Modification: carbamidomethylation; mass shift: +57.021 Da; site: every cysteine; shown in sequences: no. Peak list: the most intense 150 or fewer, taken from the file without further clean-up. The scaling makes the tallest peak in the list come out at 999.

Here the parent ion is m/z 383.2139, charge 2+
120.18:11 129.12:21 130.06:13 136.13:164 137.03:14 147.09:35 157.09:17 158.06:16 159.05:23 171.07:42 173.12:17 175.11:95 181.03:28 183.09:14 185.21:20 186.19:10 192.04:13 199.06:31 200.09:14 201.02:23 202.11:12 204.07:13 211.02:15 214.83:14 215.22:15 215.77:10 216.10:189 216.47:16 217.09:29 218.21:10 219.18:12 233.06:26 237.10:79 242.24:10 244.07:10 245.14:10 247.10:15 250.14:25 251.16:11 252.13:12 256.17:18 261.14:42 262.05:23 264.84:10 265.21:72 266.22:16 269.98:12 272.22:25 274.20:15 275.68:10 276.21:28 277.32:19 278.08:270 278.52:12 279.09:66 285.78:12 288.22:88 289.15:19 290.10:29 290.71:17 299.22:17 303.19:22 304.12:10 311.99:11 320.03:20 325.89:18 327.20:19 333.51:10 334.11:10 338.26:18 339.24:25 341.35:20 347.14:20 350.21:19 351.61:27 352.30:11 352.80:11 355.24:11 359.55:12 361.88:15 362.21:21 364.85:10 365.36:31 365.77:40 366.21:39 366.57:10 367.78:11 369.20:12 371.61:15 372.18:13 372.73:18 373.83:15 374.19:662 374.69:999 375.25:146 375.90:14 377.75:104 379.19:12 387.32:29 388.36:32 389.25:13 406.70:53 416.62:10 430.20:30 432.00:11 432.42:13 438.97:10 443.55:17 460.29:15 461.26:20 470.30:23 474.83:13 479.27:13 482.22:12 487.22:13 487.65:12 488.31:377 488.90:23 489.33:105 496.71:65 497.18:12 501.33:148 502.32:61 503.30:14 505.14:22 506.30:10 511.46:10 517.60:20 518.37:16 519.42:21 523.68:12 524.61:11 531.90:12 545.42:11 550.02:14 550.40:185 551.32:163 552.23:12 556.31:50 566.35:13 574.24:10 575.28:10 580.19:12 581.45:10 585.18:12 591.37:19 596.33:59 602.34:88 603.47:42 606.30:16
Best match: ASGYVLR
Estimated probability: 80%
Alternatives: YASGVLR, probability 5%
More than one peptide fits the precursor and some of the fragments.
Observed mass: 764.413 Da
Peak annotations, assuming the first: y1 = 175.11, y2 = 288.22, y3 = 387.32, y4 = 550.40, b2 = 159.05, b3 = 216.10, p-H2O 2+ = 374.69, immonium Y = 136.13

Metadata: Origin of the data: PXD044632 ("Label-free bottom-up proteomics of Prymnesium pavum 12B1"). Sample organism: Prymnesium parvum. The sample: strain: 12B1; material: lyophilized cell pellet; extract: tryptic peptides (urea/SDS lysate). Proteins were digested with trypsin. Mass spectrometer Orbitrap Fusion, fragmentation CID. The fragment scans are low resolution (about ±0.5 m/z).